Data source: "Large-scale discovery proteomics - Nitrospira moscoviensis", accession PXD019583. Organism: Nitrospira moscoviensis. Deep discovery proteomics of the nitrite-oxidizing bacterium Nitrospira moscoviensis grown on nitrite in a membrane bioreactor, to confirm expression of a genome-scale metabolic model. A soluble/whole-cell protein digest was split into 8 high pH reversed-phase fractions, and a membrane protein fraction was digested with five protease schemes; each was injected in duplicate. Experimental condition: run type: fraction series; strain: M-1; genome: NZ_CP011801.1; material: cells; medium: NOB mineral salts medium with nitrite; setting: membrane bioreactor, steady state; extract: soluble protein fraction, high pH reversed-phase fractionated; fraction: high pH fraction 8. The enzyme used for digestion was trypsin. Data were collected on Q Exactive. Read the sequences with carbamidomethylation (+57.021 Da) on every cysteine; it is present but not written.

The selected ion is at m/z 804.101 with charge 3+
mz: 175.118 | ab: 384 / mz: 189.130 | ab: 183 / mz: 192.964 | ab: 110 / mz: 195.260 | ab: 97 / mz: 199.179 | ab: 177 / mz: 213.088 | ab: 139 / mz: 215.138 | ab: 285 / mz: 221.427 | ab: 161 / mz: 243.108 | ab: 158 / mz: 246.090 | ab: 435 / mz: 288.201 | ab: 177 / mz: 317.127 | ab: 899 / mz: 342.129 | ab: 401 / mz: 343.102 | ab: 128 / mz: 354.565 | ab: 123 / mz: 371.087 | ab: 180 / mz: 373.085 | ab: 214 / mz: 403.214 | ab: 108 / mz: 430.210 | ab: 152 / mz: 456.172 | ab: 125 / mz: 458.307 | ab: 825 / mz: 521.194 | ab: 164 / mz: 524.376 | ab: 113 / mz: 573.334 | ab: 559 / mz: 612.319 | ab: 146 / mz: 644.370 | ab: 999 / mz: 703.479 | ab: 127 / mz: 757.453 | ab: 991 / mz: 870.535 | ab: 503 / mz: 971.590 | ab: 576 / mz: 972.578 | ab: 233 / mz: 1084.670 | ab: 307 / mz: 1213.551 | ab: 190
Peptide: MNAITVQNPDEILTLLADVALR, 0.99
Mods: none | Molecular formula: C105H180N28O34S | Theoretical neutral mass: 2409.2937 Da | Protein: Uncharacterized protein (NITMOv2_2371, A0A0K2GCU6) | Residues: 1-22 | Species: Nitrospira moscoviensis | Measured neutral mass: 2409.281 Da | Stretches of unproven order: M1-N2, T5-E11, V19-A20
Peak annotations:
175.118  y1
213.088  int(PD)
215.138  int(IT)
243.108  int(QN)
246.090  b2
288.201  y2
317.127  b3
342.129  int(PDE)
430.210  b4
456.172  int(NPDE)
458.307  y4
573.334  y5
612.319  b6-18
644.370  y6
757.453  y7
870.535  y8
971.590  y9
1084.670  y10
1213.551  b11